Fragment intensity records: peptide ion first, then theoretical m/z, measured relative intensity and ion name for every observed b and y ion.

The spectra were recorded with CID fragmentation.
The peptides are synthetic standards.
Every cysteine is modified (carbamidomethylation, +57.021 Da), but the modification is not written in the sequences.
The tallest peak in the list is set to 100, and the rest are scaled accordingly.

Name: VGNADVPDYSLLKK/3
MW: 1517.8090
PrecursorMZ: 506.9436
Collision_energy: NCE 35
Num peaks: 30
147.113 1 y1
157.097 4 b2
251.192 1 y4(2+)
271.140 4 b3
275.208 1 y2
342.177 6 b4
376.239 7 y6(2+)
388.292 1 y3
433.753 1 y7(2+)
457.204 6 b5
482.279 21 y8(2+)
501.376 7 y4
531.813 25 y9(2+)
556.273 2 b6
588.408 2 y5
589.327 41 y10(2+)
624.845 28 y11(2+)
653.325 1 b7
681.867 90 y12(2+)
686.859 1 b13(2+)
710.378 100 y13(2+)
751.471 4 y6
768.352 2 b8
866.498 1 y7
931.416 1 b9
963.551 5 y8
1018.448 1 b10
1062.619 1 y9
1177.646 1 y10
1244.616 1 b12

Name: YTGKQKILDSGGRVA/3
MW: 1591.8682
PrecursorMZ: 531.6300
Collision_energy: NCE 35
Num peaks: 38
173.116 1 y3(2+)
189.123 1 y2
230.137 2 y5(2+)
265.118 23 b2
273.653 2 y6(2+)
322.140 2 b3
331.167 1 y7(2+)
345.224 3 y3
353.698 3 b6(2+)
387.709 5 y8(2+)
402.246 13 y4
410.240 28 b7(2+)
444.251 17 y9(2+)
450.235 4 b4
459.267 40 y5
466.782 21 b8(2+)
508.298 22 y10(2+)
524.295 5 b9(2+)
546.299 95 y6
567.811 7 b10(2+)
572.328 16 y11(2+)
578.293 9 b5
596.322 4 b11(2+)
636.375 11 y12(2+)
661.326 100 y7
664.886 77 y13(2+)
702.883 2 b13(2+)
706.388 19 b6
715.410 31 y14(2+)
752.418 3 b14(2+)
774.410 49 y8
819.472 9 b7
887.495 9 y9
932.556 2 b8
1015.589 2 y10
1047.583 1 b9
1134.615 1 b10
1143.648 1 y11

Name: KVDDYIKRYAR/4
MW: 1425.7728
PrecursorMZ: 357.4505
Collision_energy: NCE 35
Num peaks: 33
172.102 1 b3(2+)
175.119 1 y1
189.112 1 y4(3+)
205.113 1 y3(2+)
228.171 1 b2
229.616 1 b4(2+)
231.810 1 y5(3+)
246.156 1 y2
269.505 2 y6(3+)
283.164 2 y4(2+)
288.160 1 b7(3+)
311.148 1 b5(2+)
323.859 100 y7(3+)
340.194 1 b8(3+)
343.198 3 b3
347.211 26 y5(2+)
362.201 14 y8(3+)
367.690 1 b6(2+)
400.544 17 y9(3+)
403.753 12 y6(2+)
409.219 1 y3
433.567 60 y10(3+)
458.225 4 b4
485.285 5 y7(2+)
509.788 1 b8(2+)
542.799 6 y8(2+)
565.320 1 y4
591.319 1 b9(2+)
600.312 14 y9(2+)
621.288 1 b5
626.838 1 b10(2+)
693.415 1 y5
734.372 1 b6

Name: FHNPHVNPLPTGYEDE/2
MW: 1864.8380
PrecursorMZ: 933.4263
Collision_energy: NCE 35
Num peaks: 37
263.087 1 y2
285.135 9 b2
392.130 1 y3
399.178 8 b3
472.230 1 b8(2+)
496.230 1 b4
528.772 1 b9(2+)
555.193 1 y4
577.299 1 b10(2+)
612.215 2 y5
627.823 1 b11(2+)
633.289 4 b5
656.333 3 b12(2+)
713.262 3 y6
732.358 24 b6
734.341 1 y13(2+)
737.865 14 b13(2+)
791.363 2 y14(2+)
802.386 19 b14(2+)
810.315 100 y7
846.401 30 b7
859.892 68 y15(2+)
859.900 68 b15(2+)
923.399 2 y8
943.453 2 b8
1020.452 24 y9
1056.537 93 b9
1134.495 23 y10
1153.590 4 b10
1233.563 4 y11
1254.638 4 b11
1311.659 3 b12
1370.622 6 y12
1467.675 22 y13
1474.723 3 b13
1581.718 14 y14
1603.765 1 b14

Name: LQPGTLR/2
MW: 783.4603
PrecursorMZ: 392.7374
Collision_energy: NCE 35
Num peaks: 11
175.119 2 y1
223.640 1 y4(2+)
242.150 57 b2
272.166 4 y5(2+)
288.203 1 y2
339.203 1 b3
446.272 1 y4
497.272 1 b5
543.325 100 y5
610.356 1 b6
671.383 1 y6

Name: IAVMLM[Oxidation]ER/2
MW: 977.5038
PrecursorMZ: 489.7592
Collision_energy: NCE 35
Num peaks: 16
175.119 5 y1
185.128 37 b2
284.197 26 b3
304.162 7 y2
348.164 2 y5(2+)
397.699 86 y6(2+)
415.237 20 b4
433.217 4 y7(2+)
451.197 29 y3
528.321 13 b5
564.281 51 y4
675.357 5 b6
695.321 85 y5
794.390 100 y6
804.399 5 b7
865.427 11 y7

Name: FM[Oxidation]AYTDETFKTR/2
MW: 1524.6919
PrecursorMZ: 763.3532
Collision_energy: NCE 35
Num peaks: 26
276.167 8 y2
295.111 25 b2
366.148 29 b3
391.214 1 y6(2+)
404.262 15 y3
499.251 4 y8(2+)
529.212 13 b4
551.330 19 y4
580.783 15 y9(2+)
616.301 52 y10(2+)
630.259 10 b5
652.378 23 y5
676.297 5 b11(2+)
689.819 18 y11(2+)
745.286 100 b6
781.420 42 y6
874.329 3 b7
896.447 36 y7
975.376 4 b8
997.495 87 y8
1122.445 4 b9
1160.558 42 y9
1231.595 80 y10
1250.540 3 b10
1351.588 5 b11
1378.631 1 y11